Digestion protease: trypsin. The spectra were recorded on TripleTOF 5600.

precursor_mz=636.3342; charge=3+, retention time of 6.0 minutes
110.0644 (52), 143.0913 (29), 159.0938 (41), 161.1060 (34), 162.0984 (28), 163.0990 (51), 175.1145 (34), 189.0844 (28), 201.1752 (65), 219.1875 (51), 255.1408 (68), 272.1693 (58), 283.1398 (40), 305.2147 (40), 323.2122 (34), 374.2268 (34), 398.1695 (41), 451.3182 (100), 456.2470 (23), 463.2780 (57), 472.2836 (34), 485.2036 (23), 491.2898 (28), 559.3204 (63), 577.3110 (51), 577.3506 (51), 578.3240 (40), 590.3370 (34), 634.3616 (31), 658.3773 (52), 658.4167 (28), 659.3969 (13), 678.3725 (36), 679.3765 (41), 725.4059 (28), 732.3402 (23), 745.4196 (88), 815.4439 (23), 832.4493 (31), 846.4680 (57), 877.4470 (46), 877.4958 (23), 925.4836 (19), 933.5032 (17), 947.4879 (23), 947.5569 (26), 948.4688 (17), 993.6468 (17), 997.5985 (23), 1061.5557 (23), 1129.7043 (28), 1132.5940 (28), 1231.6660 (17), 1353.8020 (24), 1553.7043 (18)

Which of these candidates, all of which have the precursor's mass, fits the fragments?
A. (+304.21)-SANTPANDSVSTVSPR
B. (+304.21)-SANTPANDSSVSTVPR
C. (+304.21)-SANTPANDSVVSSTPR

(+304.21)-SANTPANDSSVSTVPR, listed as B. Count of matched b and y ions: 8 for A, 10 for B and 7 for C.

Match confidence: 99%
Fragment ions: 255.1408 [y2-NH3+], 272.1693 [y2+], 283.1398 [internal PAN], 305.2147 [tag ion], 398.1695 [internal PAND], 463.2780 [b2+], 472.2836 [y4+], 559.3204 [y5+], 658.3773 [y6+], 678.3725 [b4+], 745.4196 [y7+], 832.4493 [y8+], 846.4680 [b6+], 947.4879 [y9+]